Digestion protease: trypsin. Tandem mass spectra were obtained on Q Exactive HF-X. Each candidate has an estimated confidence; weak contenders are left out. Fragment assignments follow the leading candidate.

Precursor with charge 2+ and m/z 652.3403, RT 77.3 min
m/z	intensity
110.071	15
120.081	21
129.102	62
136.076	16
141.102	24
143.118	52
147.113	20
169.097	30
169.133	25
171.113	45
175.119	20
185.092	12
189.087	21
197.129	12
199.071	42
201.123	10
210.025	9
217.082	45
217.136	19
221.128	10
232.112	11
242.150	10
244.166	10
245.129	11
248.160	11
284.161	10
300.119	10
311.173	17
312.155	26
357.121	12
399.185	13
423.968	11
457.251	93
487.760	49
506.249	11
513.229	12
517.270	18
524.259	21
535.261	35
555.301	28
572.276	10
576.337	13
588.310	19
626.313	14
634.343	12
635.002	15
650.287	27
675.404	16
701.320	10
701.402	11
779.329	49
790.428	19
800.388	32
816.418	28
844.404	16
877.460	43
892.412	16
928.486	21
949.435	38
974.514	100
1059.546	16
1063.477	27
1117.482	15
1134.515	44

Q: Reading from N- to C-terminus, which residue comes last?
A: It is lysine (K).

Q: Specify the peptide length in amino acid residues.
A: 12 residues long.

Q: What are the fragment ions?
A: 129.102 y(1)-18, 147.113 y(1), 189.087 a(2), 199.071 b(2)-18, 217.082 b(2), 248.160 y(2), 300.119 internal PSD, 312.155 b(3)-18, 399.185 internal PSDV, 487.760 y(9)^2, 513.229 internal PSDVN, 576.337 y(5), 626.313 internal PSDVNL, 675.404 y(6), 790.428 y(7), 877.460 y(8), 974.514 y(9)

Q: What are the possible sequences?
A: DTLPSDVNLTTK
Conf.: 99%

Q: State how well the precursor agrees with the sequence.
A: From the calculated m/z, 652.3406, an error of -0.5 ppm follows.